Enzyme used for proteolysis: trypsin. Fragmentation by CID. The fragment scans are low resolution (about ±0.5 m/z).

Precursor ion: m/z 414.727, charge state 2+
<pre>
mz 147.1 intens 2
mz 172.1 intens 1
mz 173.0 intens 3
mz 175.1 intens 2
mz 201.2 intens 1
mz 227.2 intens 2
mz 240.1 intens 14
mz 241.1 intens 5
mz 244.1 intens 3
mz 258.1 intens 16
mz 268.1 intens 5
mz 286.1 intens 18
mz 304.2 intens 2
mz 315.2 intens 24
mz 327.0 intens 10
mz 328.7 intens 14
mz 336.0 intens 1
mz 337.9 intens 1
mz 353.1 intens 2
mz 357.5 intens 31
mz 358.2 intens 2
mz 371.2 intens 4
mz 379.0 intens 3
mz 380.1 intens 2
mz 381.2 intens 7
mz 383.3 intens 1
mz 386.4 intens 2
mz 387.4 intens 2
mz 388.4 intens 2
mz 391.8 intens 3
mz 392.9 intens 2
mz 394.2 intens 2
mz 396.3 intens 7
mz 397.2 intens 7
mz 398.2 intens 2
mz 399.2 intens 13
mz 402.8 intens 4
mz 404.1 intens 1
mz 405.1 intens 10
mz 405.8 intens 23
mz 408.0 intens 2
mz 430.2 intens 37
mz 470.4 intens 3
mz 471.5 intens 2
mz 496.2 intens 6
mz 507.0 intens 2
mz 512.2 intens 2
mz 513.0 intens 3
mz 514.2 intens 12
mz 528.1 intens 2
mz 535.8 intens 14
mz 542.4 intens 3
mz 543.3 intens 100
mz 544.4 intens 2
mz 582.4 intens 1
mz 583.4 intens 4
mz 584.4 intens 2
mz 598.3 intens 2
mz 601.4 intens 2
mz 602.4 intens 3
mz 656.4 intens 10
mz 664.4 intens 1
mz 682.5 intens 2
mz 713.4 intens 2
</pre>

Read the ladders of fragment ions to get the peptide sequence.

Neutral mass 827.439 Da (precursor m/z 414.727, 2+).

Starting from water plus a proton (19.018), the y series reads from the C-terminus:
y? 315.2: +296.2 = a gap (residues unknown)
y? 430.2: +115.0 = D
y? 543.3: +113.1 = L/I
y? 656.4: +113.1 = L/I
y? 713.4: +57.0 = G
From: last y ion; to: whole peptide (MH+); difference: 115.0 = D

b ions read from the N-terminal end; the starting point is a proton (1.007):
b2 173.0: +172.0 = a gap, perhaps A + T, or D + G
b3 286.1: +113.1 = L/I
b4 399.2: +113.1 = L/I
b5 514.2: +115.0 = D
b7 682.5: +168.3 = a gap, perhaps A + P
Step from the final b ion to the whole peptide (MH+ - H2O): 127.9 = K/Q

Partial sequence: DGLLD(168.3 Da)(K/Q). Any L could be I.

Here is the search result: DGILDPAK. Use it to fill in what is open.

PA accounts for the 168.3 gap (calc. 168.090).
Total: 827.439 Da calculated, 827.439 Da from the precursor.

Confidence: 99%
Ions assigned: 315.2 [y3], 430.2 [y4], 543.3 [y5], 656.4 [y6], 328.7 [y6(2+)], 713.4 [y7], 357.5 [y7(2+)], 173.0 [b2], 286.1 [b3], 399.2 [b4], 514.2 [b5], 682.5 [b7], 268.1 [b3-H2O], 381.2 [b4-H2O], 496.2 [b5-H2O], 258.1 [a3], 371.2 [a4], 405.8 [precursor-H2O(2+)], 544.4 [y5 isotope]